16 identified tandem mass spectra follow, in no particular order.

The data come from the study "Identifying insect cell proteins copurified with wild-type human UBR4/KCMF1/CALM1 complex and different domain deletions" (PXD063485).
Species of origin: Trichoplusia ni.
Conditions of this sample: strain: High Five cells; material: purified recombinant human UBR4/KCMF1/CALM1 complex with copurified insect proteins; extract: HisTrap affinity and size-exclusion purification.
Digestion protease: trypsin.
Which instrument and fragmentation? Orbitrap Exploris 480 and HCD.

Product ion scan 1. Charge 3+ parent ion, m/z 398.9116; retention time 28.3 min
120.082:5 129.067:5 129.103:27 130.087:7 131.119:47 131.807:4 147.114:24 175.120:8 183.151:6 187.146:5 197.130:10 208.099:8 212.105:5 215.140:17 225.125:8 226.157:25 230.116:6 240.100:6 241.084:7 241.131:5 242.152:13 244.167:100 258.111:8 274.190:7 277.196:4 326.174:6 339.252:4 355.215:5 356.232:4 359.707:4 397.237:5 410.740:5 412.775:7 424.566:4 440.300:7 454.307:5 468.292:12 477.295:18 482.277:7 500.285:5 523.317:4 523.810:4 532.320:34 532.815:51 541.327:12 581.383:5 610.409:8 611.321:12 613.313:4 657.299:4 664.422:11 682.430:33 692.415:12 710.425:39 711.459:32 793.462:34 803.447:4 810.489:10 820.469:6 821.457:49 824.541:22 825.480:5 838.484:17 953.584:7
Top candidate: LQEITRPIPK
Assignment confidence: very high
Lower-ranked matches: none close
Mods: none
Peak labels: 244.17 -> y2; 532.82 -> y9-NH3^2+; 821.46 -> b7-NH3; 532.32 -> y9-H2O^2+; 711.46 -> y6; 129.10 -> y1-H2O; 226.16 -> y2-H2O; 147.11 -> y1; 824.54 -> y7; 477.30 -> y8^2+; 215.14 -> int IT; 838.48 -> b7; 242.15 -> b2; 541.33 -> y9^2+; 468.29 -> y8-H2O^2+; 810.49 -> a7; 197.13 -> int IT-H2O; 258.11 -> int QE; 225.13 -> b2-NH3; 610.41 -> y5; 412.78 -> y7^2+; 953.58 -> y8; 130.09 -> y1-NH3; 230.12 -> int QE-CO; 820.47 -> b7-H2O; 240.10 -> int QE-H2O; 187.15 -> int IT-CO; 410.74 -> b7-H2O^2+; 500.29 -> int EITR; 454.31 -> y4; 356.23 -> y6^2+

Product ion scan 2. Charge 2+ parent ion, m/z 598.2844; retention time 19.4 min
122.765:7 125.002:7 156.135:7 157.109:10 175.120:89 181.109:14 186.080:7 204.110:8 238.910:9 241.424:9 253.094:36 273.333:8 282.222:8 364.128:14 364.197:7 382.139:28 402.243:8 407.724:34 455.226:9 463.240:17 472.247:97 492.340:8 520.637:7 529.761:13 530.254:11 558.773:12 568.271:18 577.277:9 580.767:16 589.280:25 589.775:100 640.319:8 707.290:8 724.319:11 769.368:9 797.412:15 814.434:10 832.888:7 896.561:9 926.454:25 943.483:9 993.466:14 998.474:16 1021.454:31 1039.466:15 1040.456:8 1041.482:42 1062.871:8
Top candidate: HDEWRPAER
Assignment confidence: very high
Lower-ranked matches: none close
Mods: none; Protein's organism: Trichoplusia ni
Peak labels: 589.78 -> p-NH3^2+; 472.25 -> y4; 175.12 -> y1; 1041.48 -> y8-NH3; 253.09 -> b2; 407.72 -> y6^2+; 1021.45 -> b8; 382.14 -> b3; 589.28 -> p-H2O^2+; 926.45 -> y7-NH3; 463.24 -> y7-H2O^2+; 797.41 -> y6-NH3; 364.13 -> b3-H2O; 993.47 -> a8; 529.76 -> y8^2+; 724.32 -> b5; 814.43 -> y6; 157.11 -> y1-H2O; 455.23 -> y4-NH3; 943.48 -> y7; 707.29 -> b5-NH3

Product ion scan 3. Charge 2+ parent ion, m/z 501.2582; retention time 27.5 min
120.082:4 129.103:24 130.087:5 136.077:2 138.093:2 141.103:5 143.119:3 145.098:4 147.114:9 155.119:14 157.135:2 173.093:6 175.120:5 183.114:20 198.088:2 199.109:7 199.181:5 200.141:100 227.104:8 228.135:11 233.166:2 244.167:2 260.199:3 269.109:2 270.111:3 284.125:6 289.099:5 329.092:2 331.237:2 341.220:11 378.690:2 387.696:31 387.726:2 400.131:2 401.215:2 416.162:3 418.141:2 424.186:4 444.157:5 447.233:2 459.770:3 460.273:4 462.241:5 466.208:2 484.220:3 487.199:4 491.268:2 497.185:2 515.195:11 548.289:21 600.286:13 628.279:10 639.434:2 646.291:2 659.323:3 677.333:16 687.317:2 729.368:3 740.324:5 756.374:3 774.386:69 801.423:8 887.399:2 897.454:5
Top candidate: NLPEGC(cam)ALK
Assignment confidence: very high
Lower-ranked matches: none close
Mods: carbamidomethylation on C6
Peak labels: 200.14 -> a2; 774.39 -> y7; 387.70 -> y7^2+; 129.10 -> y1-H2O; 548.29 -> y5; 677.33 -> y6; 515.20 -> int PEGC(cam)A; 228.14 -> b2; 628.28 -> int PEGC(cam)AL; 147.11 -> y1; 227.10 -> int PE; 199.11 -> int PE-CO; 284.13 -> int PEG; 444.16 -> int PEGC(cam); 130.09 -> y1-NH3; 289.10 -> int GC(cam)A; 756.37 -> y7-H2O; 260.20 -> y2; 659.32 -> y6-H2O; 331.24 -> y3; 378.69 -> y7-H2O^2+; 491.27 -> y4; 418.14 -> int EGC(cam)A

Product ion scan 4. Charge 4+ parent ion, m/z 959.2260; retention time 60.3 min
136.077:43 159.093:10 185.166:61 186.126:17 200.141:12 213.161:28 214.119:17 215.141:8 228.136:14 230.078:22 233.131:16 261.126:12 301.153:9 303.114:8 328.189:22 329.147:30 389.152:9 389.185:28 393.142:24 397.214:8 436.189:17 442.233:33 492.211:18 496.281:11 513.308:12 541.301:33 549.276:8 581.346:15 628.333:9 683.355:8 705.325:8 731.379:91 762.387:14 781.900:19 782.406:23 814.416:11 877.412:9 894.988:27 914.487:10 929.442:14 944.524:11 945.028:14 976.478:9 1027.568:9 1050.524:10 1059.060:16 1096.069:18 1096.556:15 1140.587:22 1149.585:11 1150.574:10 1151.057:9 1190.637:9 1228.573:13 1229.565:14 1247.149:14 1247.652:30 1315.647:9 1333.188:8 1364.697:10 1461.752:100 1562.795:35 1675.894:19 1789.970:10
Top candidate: VIDNVSWDGQNINVYNDVIITPPYKVDNVLC(cam)EK
Assignment confidence: high
Lower-ranked matches: none close
Mods: carbamidomethylation on C31; Protein's organism: Trichoplusia ni
Peak labels: 1461.75 -> y12; 731.38 -> y12^2+; 185.17 -> a2; 136.08 -> imm(Y); 1562.80 -> y13; 541.30 -> b5; 442.23 -> b4; 1247.65 -> y21^2+ M+1; 329.15 -> int DNV; 213.16 -> b2; 894.99 -> y15^2+; 393.14 -> int YND; 782.41 -> y13^2+ M+1; 1140.59 -> y19^2+; 230.08 -> int DN; 328.19 -> b3; 1675.89 -> y14; 781.90 -> y13^2+; 492.21 -> int VYND; 214.12 -> int NV; 186.13 -> int NV-CO; 436.19 -> y3; 1059.06 -> y18^2+; 233.13 -> int PY-CO; 945.03 -> y16^2+ M+1; 1247.15 -> y21^2+; 929.44 -> b8; 762.39 -> y6; 228.14 -> int NI; 1228.57 -> b11; 513.31 -> a5; 261.13 -> int PY; 200.14 -> int NI-CO; 944.52 -> y16^2+; 814.42 -> b7; 1364.70 -> y11; 159.09 -> imm(W); 877.41 -> y7; 628.33 -> b6; 301.15 -> int NVS; 976.48 -> y8; 215.14 -> int IT; 549.28 -> y4

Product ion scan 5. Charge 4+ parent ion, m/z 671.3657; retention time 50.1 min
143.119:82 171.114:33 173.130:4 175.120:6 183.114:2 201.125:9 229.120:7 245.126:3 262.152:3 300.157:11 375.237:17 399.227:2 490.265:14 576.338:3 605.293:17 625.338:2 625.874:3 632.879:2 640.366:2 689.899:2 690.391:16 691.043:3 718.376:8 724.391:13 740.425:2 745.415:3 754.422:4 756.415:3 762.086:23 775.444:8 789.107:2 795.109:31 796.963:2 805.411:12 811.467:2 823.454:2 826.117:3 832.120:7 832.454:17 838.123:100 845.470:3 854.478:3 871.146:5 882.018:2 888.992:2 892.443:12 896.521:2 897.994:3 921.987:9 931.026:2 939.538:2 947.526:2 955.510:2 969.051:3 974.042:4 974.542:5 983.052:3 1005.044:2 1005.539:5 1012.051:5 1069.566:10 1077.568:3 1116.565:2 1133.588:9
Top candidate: AVEVLTARPILRDDQISSLDDISR
Assignment confidence: very high
Lower-ranked matches: none close
Mods: none; Protein's organism: Trichoplusia ni
Peak labels: 838.12 -> y22^3+; 143.12 -> a2; 171.11 -> b2; 795.11 -> y21^3+; 762.09 -> y20^3+; 605.29 -> y5; 375.24 -> y3; 490.27 -> y4; 724.39 -> y19^3+; 892.44 -> y8; 805.41 -> y7; 300.16 -> b3; 201.13 -> int IS; 921.99 -> y16^2+; 1133.59 -> y10; 775.44 -> b14^2+; 718.38 -> y6; 229.12 -> int VE; 175.12 -> y1; 974.54 -> b18-NH3^2+; 871.15 -> y23^3+; 974.04 -> b18-H2O^2+; 173.13 -> int IS-CO; 245.13 -> y2-NH3; 1077.57 -> y19-NH3^2+; 262.15 -> y2; 983.05 -> b18^2+; 399.23 -> b4; 183.11 -> int IS-H2O; 1116.57 -> y10-NH3; 939.54 -> b17^2+; 931.03 -> b17-NH3^2+

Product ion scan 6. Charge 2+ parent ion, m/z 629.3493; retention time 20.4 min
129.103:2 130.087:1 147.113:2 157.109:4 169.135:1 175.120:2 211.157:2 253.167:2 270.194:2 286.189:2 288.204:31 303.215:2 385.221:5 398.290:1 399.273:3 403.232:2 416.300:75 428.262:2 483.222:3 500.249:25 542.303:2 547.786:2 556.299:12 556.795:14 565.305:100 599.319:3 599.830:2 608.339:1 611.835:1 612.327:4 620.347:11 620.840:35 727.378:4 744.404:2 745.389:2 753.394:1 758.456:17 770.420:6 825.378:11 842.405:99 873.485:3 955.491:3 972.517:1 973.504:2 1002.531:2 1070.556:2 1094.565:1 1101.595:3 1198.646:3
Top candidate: RVEDVQDLRK
Assignment confidence: very high
Lower-ranked matches: none close
Mods: none; Protein's organism: Trichoplusia ni
Peak labels: 842.41 -> b7; 416.30 -> y3; 620.84 -> p-NH3^2+; 500.25 -> b4; 758.46 -> y6; 556.30 -> b9^2+; 620.35 -> p-H2O^2+; 825.38 -> b7-NH3; 385.22 -> b3; 727.38 -> b6; 873.49 -> y7; 955.49 -> b8; 1101.60 -> y9; 599.32 -> b5; 399.27 -> y3-NH3; 483.22 -> b4-NH3; 147.11 -> y1; 1002.53 -> y8; 129.10 -> y1-H2O; 270.19 -> int LR; 286.19 -> y2-NH3; 303.22 -> y2; 547.79 -> b9-NH3^2+; 1094.57 -> b9-NH3; 398.29 -> y3-H2O; 130.09 -> y1-NH3

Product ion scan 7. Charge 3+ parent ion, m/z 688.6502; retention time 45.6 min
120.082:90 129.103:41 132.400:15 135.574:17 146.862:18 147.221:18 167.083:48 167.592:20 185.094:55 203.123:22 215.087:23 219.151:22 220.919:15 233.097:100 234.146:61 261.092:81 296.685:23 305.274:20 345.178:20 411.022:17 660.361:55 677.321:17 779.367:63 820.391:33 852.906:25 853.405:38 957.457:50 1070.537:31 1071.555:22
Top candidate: EMVFGNC(cam)GVLHC(cam)PSLESK
Assignment confidence: high
Lower-ranked matches: none close
Mods: carbamidomethylation on C7 and carbamidomethylation on C12; Protein's organism: Trichoplusia ni
Peak labels: 233.10 -> a2; 120.08 -> imm(F); 261.09 -> b2; 779.37 -> y14^2+; 234.15 -> y2; 185.09 -> int PS; 660.36 -> y6; 957.46 -> y8; 167.08 -> int PS-H2O; 129.10 -> y1-H2O; 853.41 -> y15^2+ M+1; 820.39 -> y7; 1070.54 -> y9; 852.91 -> y15^2+; 345.18 -> y3-H2O

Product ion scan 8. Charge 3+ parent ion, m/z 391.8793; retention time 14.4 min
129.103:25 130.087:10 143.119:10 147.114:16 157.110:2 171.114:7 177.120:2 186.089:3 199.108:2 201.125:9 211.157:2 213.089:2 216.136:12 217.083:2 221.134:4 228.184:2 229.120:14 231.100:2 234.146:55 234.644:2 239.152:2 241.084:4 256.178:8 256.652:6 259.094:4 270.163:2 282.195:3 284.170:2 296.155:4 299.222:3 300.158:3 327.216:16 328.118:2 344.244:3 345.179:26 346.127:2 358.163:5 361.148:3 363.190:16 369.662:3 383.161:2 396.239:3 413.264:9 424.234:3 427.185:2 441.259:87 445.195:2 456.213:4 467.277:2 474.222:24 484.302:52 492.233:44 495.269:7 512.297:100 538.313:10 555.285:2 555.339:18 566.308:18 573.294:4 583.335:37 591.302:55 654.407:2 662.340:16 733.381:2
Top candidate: RVANAAVEESK
Assignment confidence: very high
Lower-ranked matches: none close
Mods: none; Protein's organism: Trichoplusia ni
Peak labels: 512.30 -> b5; 441.26 -> b4; 234.15 -> y2; 591.30 -> y5; 484.30 -> a5; 492.23 -> y4; 583.34 -> b6; 345.18 -> y3-H2O; 129.10 -> y1-H2O; 474.22 -> y4-H2O; 555.34 -> a6; 566.31 -> b6-NH3; 363.19 -> y3; 147.11 -> y1; 327.22 -> b3; 662.34 -> y6; 229.12 -> int VE; 216.14 -> y2-H2O; 130.09 -> y1-NH3; 143.12 -> int VA-CO; 413.26 -> a4; 201.13 -> int VE-CO; 256.18 -> b2; 495.27 -> b5-NH3; 171.11 -> int VA; 256.65 -> b5^2+; 358.16 -> int VEE; 296.16 -> y5^2+; 221.13 -> b4^2+; 259.09 -> int EE; 241.08 -> int EE-H2O; 573.29 -> y5-H2O; 186.09 -> int AN; 424.23 -> b4-NH3; 300.16 -> int AVE; 299.22 -> a3; 328.12 -> int EES-H2O; 346.13 -> int EES; 231.10 -> int EE-CO; 445.20 -> int VEES; 733.38 -> y7; 217.08 -> int ES; 239.15 -> b2-NH3; 228.18 -> a2

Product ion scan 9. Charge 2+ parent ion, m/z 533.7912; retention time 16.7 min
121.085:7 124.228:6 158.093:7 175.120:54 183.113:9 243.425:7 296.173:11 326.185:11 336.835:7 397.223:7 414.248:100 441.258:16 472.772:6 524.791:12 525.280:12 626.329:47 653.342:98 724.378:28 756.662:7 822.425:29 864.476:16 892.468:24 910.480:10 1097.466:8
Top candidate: GAVGRPDAPAR
Assignment confidence: high
Lower-ranked matches: none close
Mods: none; Protein's organism: Trichoplusia ni
Peak labels: 414.25 -> y4; 653.34 -> b7; 175.12 -> y1; 626.33 -> y6; 822.43 -> y8-NH3; 724.38 -> b8; 892.47 -> b10; 441.26 -> b5; 864.48 -> a10; 524.79 -> p-H2O^2+; 525.28 -> p-NH3^2+; 326.19 -> y3-NH3; 158.09 -> y1-NH3; 397.22 -> y4-NH3

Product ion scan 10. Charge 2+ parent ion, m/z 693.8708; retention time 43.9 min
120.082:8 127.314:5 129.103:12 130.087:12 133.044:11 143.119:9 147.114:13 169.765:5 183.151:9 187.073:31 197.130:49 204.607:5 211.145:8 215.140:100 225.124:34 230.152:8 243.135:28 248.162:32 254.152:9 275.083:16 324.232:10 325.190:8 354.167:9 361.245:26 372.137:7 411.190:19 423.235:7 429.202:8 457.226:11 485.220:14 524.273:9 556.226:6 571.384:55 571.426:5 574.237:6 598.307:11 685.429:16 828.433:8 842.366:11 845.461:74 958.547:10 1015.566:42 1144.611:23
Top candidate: ELEGIC(cam)NPIITK
Assignment confidence: very high
Lower-ranked matches: none close
Mods: carbamidomethylation on C6
Peak labels: 215.14 -> a2; 845.46 -> y7; 571.38 -> y5; 1015.57 -> y9; 225.12 -> b2-H2O; 248.16 -> y2; 187.07 -> int EG; 243.14 -> b2; 361.25 -> y3; 1144.61 -> y10; 411.19 -> b4-H2O; 275.08 -> int C(cam)N; 685.43 -> y6; 485.22 -> int IC(cam)NP; 147.11 -> y1; 130.09 -> y1-NH3; 129.10 -> y1-H2O; 133.04 -> imm(C(cam)); 958.55 -> y8; 324.23 -> int PII; 524.27 -> b5-H2O; 354.17 -> b3-H2O; 183.15 -> int PI-CO; 211.15 -> int PI; 230.15 -> y2-H2O; 325.19 -> int NPI; 429.20 -> b4; 828.43 -> y7-NH3; 423.24 -> y7^2+; 372.14 -> int C(cam)NP

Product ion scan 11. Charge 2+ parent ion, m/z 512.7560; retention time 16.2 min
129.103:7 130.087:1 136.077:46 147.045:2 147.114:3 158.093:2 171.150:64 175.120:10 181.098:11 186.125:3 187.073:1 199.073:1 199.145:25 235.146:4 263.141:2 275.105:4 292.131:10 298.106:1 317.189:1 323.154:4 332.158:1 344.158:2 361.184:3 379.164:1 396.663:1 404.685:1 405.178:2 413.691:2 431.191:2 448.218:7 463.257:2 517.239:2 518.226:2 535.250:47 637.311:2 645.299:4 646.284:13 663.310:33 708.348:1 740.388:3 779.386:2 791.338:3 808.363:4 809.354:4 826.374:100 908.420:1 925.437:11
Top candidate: VVYQSSGER
Assignment confidence: very high
Lower-ranked matches: none close
Mods: none; Protein's organism: Trichoplusia ni
Peak labels: 826.37 -> y7; 171.15 -> a2; 535.25 -> y5; 136.08 -> imm(Y); 663.31 -> y6; 199.15 -> b2; 646.28 -> y6-NH3; 925.44 -> y8; 175.12 -> y1; 292.13 -> int YQ; 448.22 -> y4; 809.35 -> y7-NH3; 323.15 -> y6-H2O^2+; 645.30 -> y6-H2O; 235.15 -> int VY-CO; 808.36 -> y7-H2O; 361.18 -> y3; 518.23 -> y5-NH3; 158.09 -> y1-NH3; 263.14 -> int VY; 413.69 -> y7^2+; 431.19 -> y4-NH3; 405.18 -> y7-NH3^2+; 344.16 -> y3-NH3; 517.24 -> y5-H2O; 379.16 -> int YQS; 332.16 -> y6^2+; 187.07 -> int GE; 908.42 -> y8-NH3; 404.69 -> y7-H2O^2+

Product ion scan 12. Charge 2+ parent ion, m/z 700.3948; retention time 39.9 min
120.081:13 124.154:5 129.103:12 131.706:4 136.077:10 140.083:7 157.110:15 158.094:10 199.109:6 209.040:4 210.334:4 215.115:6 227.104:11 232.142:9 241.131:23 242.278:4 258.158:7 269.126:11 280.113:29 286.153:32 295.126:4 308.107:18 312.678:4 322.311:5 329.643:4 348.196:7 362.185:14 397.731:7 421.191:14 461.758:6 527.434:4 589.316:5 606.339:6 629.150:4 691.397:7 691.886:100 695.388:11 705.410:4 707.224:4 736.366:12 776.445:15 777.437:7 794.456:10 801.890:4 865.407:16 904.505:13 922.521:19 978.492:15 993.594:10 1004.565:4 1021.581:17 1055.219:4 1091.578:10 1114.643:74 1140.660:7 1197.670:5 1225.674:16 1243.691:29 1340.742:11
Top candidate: REPIQAVQVFGR
Assignment confidence: very high
Lower-ranked matches: none close
Mods: none; Protein's organism: Trichoplusia ni
Peak labels: 691.89 -> p-NH3^2+; 1114.64 -> y10; 286.15 -> b2; 1243.69 -> y11; 922.52 -> b8; 1021.58 -> b9; 1225.67 -> b11; 776.45 -> y7; 157.11 -> y1-H2O; 362.19 -> y3-NH3; 904.51 -> y8; 120.08 -> imm(F); 695.39 -> b6; 269.13 -> b2-NH3; 227.10 -> int EP; 794.46 -> b7; 993.59 -> a9; 158.09 -> y1-NH3; 232.14 -> y2; 397.73 -> b7^2+; 691.40 -> p-H2O^2+; 348.20 -> b6^2+; 258.16 -> a2; 777.44 -> b7-NH3; 215.12 -> y2-NH3; 199.11 -> int EP-CO; 606.34 -> y5; 461.76 -> b8^2+; 589.32 -> y5-NH3; 1004.57 -> b9-NH3; 705.41 -> y6

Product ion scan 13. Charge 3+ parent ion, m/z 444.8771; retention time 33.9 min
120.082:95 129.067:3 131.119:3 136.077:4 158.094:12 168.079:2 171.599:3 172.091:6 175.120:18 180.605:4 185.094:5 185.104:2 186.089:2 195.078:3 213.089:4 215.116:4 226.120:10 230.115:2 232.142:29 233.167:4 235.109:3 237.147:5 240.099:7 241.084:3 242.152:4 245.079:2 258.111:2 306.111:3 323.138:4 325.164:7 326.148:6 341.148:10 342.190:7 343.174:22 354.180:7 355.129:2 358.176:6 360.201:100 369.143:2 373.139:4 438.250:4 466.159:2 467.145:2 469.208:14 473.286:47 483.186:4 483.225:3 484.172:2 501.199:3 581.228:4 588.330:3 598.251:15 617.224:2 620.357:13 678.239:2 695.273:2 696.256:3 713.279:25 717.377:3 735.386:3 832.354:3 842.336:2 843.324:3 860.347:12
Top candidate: DPQQEDFLQGR
Assignment confidence: very high
Lower-ranked matches: none close
Mods: none; Protein's organism: Trichoplusia ni
Peak labels: 360.20 -> y3; 120.08 -> imm(F); 473.29 -> y4; 232.14 -> y2; 713.28 -> b6; 343.17 -> y3-NH3; 175.12 -> y1; 598.25 -> b5; 469.21 -> b4; 620.36 -> y5; 158.09 -> y1-NH3; 860.35 -> b7; 226.12 -> int PQ; 341.15 -> b3; 240.10 -> int QE-H2O; 342.19 -> y3-H2O; 354.18 -> int PQQ; 172.09 -> y3-NH3^2+; 185.09 -> a2; 237.15 -> y4^2+; 242.15 -> int LQ; 213.09 -> b2; 323.14 -> b3-H2O; 215.12 -> y2-NH3; 581.23 -> b5-NH3; 373.14 -> int QED; 180.61 -> y3^2+; 696.26 -> b6-NH3; 483.23 -> int PQQE; 843.32 -> b7-NH3; 832.35 -> a7; 501.20 -> int QQED; 735.39 -> y6; 717.38 -> y6-H2O; 195.08 -> b2-H2O; 245.08 -> int ED; 258.11 -> int QE; 842.34 -> b7-H2O; 695.27 -> b6-H2O; 230.12 -> int QE-CO; 186.09 -> int QG; 355.13 -> int QED-H2O

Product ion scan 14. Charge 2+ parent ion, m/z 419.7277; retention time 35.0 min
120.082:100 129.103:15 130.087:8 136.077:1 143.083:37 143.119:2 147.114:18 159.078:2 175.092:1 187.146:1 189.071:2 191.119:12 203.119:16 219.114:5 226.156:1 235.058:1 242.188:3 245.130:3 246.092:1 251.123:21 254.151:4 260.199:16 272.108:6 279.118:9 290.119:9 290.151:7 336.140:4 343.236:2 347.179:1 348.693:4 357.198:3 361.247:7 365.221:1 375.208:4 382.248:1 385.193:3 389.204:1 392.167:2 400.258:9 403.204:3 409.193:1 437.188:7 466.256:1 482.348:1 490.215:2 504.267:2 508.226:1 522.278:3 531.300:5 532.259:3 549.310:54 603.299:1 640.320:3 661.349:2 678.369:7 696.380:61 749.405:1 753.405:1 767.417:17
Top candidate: AAFMGTLK
Assignment confidence: very high
Lower-ranked matches: none close
Mods: none; Protein's organism: Trichoplusia ni
Peak labels: 120.08 -> imm(F); 696.38 -> y6; 549.31 -> y5; 143.08 -> b2; 251.12 -> int FM-CO; 147.11 -> y1; 767.42 -> y7; 260.20 -> y2; 129.10 -> y1-H2O; 191.12 -> int AF-CO; 400.26 -> y4-H2O; 290.12 -> int MGT; 279.12 -> int FM; 130.09 -> y1-NH3; 361.25 -> y3; 290.15 -> b3; 678.37 -> y6-H2O; 437.19 -> int FMGT; 272.11 -> int MGT-H2O; 219.11 -> int AF; 531.30 -> y5-H2O; 336.14 -> int FMG; 348.69 -> y6^2+; 375.21 -> y7-H2O^2+; 403.20 -> int MGTL; 242.19 -> y2-H2O; 159.08 -> int GT; 189.07 -> int MG; 343.24 -> y3-H2O; 749.41 -> y7-H2O

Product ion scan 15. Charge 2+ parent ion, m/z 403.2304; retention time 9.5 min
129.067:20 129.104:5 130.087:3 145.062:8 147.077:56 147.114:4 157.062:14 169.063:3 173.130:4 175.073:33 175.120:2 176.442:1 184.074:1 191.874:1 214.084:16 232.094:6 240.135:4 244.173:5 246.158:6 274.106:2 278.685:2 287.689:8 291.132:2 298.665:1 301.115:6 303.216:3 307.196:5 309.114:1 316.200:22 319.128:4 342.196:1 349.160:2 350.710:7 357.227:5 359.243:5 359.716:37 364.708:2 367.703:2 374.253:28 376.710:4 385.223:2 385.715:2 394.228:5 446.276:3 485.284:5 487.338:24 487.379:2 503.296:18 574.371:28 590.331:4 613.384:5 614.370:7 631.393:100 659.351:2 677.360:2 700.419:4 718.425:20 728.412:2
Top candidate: SSGSIARK
Assignment confidence: very high
Lower-ranked matches: none close
Mods: none; Protein's organism: Trichoplusia ni
Peak labels: 631.39 -> y6; 147.08 -> a2; 359.72 -> y7^2+; 175.07 -> b2; 574.37 -> y5; 374.25 -> y3; 487.34 -> y4; 316.20 -> y6^2+; 718.43 -> y7; 214.08 -> b3-H2O; 157.06 -> b2-H2O; 145.06 -> int SG; 287.69 -> y5^2+; 350.71 -> y7-H2O^2+; 614.37 -> y6-NH3; 301.12 -> b4-H2O; 232.09 -> b3; 244.17 -> y4^2+; 307.20 -> y6-H2O^2+; 394.23 -> p-H2O^2+; 129.10 -> y1-H2O; 613.38 -> y6-H2O; 357.23 -> y3-NH3; 147.11 -> y1; 319.13 -> b4; 700.42 -> y7-H2O; 303.22 -> y2; 130.09 -> y1-NH3; 291.13 -> a4; 278.69 -> y5-H2O^2+; 659.35 -> b7

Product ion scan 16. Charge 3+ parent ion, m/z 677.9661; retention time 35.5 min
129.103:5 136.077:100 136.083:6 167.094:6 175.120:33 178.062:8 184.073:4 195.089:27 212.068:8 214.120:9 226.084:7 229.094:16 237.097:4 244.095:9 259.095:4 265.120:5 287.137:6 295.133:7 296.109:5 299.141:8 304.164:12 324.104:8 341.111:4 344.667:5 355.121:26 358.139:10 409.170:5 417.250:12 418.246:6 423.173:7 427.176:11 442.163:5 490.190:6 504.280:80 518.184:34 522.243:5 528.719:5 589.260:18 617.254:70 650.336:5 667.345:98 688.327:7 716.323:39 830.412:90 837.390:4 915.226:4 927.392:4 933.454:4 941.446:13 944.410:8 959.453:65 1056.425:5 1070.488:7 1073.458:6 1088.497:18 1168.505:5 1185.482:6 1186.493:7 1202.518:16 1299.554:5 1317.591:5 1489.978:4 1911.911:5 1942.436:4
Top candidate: GHC(cam)YVVNNEEYYSIER
Assignment confidence: very high
Lower-ranked matches: none close
Mods: carbamidomethylation on C3; Protein's organism: Trichoplusia ni
Peak labels: 136.08 -> imm(Y); 667.35 -> y5; 830.41 -> y6; 504.28 -> y4; 617.25 -> b5; 959.45 -> y7; 716.32 -> b6; 518.18 -> b4; 175.12 -> y1; 195.09 -> b2; 355.12 -> b3; 589.26 -> a5; 1088.50 -> y8; 229.09 -> int NN; 941.45 -> y7-H2O; 417.25 -> y3; 304.16 -> y2; 358.14 -> int NNE; 244.10 -> int NE; 214.12 -> int VN; 944.41 -> b8; 324.10 -> int C(cam)Y; 178.06 -> b3^2+; 688.33 -> a6; 226.08 -> int NE-H2O; 423.17 -> int C(cam)YV; 1070.49 -> y8-H2O; 1186.49 -> b10-NH3 M+1; 1073.46 -> b9; 167.09 -> a2; 287.14 -> y2-NH3; 490.19 -> a4; 1185.48 -> b10-NH3; 1056.43 -> b9-NH3; 1299.55 -> y10-NH3; 296.11 -> int C(cam)Y-CO; 522.24 -> int C(cam)YVV; 528.72 -> b9-NH3^2+; 259.10 -> int EE; 927.39 -> b8-NH3